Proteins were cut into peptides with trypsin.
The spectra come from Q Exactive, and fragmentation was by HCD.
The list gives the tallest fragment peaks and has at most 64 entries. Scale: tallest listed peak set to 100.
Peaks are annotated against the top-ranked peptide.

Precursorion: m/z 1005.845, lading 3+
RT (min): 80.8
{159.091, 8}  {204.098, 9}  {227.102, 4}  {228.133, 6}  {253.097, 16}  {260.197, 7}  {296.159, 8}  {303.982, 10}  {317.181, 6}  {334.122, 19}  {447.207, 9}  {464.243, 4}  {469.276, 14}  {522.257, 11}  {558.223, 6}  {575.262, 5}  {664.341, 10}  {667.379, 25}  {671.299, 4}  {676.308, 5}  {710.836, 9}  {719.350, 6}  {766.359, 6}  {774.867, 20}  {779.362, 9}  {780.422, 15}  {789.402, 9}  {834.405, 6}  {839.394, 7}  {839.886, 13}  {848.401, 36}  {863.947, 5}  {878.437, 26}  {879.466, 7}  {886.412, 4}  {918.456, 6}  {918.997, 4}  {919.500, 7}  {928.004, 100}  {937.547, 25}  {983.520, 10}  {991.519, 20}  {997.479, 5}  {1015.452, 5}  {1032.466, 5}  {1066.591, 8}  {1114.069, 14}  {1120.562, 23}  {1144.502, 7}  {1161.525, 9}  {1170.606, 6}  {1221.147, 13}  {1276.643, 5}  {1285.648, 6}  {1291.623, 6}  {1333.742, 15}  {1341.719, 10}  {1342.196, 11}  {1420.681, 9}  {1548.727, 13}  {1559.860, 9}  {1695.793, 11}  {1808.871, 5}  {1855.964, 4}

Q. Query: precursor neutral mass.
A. Mass (neutral) 3014.513 Da, computed as (m/z − 1.00728) × 3.

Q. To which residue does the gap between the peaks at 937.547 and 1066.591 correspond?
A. Taking the difference yields 129.044, in agreement with glutamate (E), residue mass 129.043.

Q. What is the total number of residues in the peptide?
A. Number of residues: 26.

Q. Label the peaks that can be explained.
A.
260.20: y2 +LK
937.55: y8
469.28: y8^2
1066.59: y9 +E
1333.74: y12 +PAV
667.38: y12^2
1559.86: y14 +PE
780.42: y14^2
879.47: y16^2 +PT
928.00: y17^2 +P
1114.07: y20^2 +NEE
1170.61: y21^2 +L
1221.15: y22^2 +T
1341.72: y24^2 +LQ
334.12: b2 +WM[+15.9949]
447.21: b3 +L
575.26: b4 +Q
676.31: b5 +T
789.40: b6 +L
1032.47: b8 +NE
1161.53: b9 +E
919.00: y17-18^2
919.50: y17-17^2
983.52: y18-18^2
1276.64: y23-17^2
886.41: b7-17
1015.45: b8-17
1144.50: b9-17
227.10: int. EP
228.13: int. LN
296.16: int. PPT
522.26: int. PPTPE
159.09: W immonium

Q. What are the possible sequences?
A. WM[+15.9949]LQTLNEEPPTPEPAVEPPRTPELK
How sure: 99%

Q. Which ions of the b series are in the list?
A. b2, b3, b4, b5, b6, b8 and b9.

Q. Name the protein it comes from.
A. Thioredoxin domain-containing protein 5 (TXNDC5, A0A3Q1LUG9), residues 168 to 193.

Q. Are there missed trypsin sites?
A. Cleavage was missed after R21, for a total of 1.

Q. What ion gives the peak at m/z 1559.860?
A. The peak at m/z 1559.860 is the ion y14, which here means the last 14 residues (PEPAVEPPRTPELK), charge 1+.